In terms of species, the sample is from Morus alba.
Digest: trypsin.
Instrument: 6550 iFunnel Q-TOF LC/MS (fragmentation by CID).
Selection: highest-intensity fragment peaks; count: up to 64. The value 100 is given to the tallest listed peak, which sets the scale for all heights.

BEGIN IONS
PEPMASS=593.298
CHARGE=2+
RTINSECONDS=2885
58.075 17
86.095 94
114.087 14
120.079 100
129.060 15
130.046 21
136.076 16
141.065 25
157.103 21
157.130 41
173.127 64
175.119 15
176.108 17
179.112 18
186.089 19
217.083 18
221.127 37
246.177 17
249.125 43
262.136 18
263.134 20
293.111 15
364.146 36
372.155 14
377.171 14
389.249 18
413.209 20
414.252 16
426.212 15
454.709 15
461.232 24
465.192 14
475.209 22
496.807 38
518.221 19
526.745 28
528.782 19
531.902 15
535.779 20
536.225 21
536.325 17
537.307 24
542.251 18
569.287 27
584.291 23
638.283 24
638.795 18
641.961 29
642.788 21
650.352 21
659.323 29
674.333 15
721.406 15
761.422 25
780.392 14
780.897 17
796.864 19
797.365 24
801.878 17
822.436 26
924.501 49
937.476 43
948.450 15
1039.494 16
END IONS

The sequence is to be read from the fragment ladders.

At charge 2+, a precursor m/z of 593.298 gives a neutral mass of 1184.581 Da.

y ladder, read from the C-terminal end, beginning with water plus a proton (19.018):
y1 175.119: +156.101 = R
y3 389.249: +214.130 = a gap, perhaps L/I + T
y4 536.325: +147.076 = F
y5 650.352: +114.027 = N
y6 721.406: +71.054 = A
y7 822.436: +101.030 = T
y8 937.476: +115.040 = D
From the final y ion to the whole peptide (MH+): 248.11 = a gap, perhaps F + T

b ladder, starting at 1.007 for a proton, read from the N-terminus:
b2 249.125: +248.118 = a gap, perhaps F + T
b3 364.146: +115.021 = D
b4 465.192: +101.046 = T
b5 536.225: +71.033 = A

These singly charged ions give only part of the sequence: <gap 248.118>DTANF<gap 214.130>R.

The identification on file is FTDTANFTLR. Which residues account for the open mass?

- FT: calculated 248.116, observed 248.118
- TL: calculated 214.132, observed 214.130
Total: 1184.583 Da calculated, 1184.581 Da from the precursor.

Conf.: 0.99
What each peak is: imm(F) at 120.079; imm(L/I) at 86.095; b2 at 249.125; y8 at 937.476; a2 at 221.127; b3 at 364.146; y7 at 822.436; precursor-H2O++ at 584.291; b5 at 536.225; y5 at 650.352; b5-H2O at 518.221; y3 at 389.249; y4 at 536.325; y6 at 721.406; y1 at 175.119; b4 at 465.192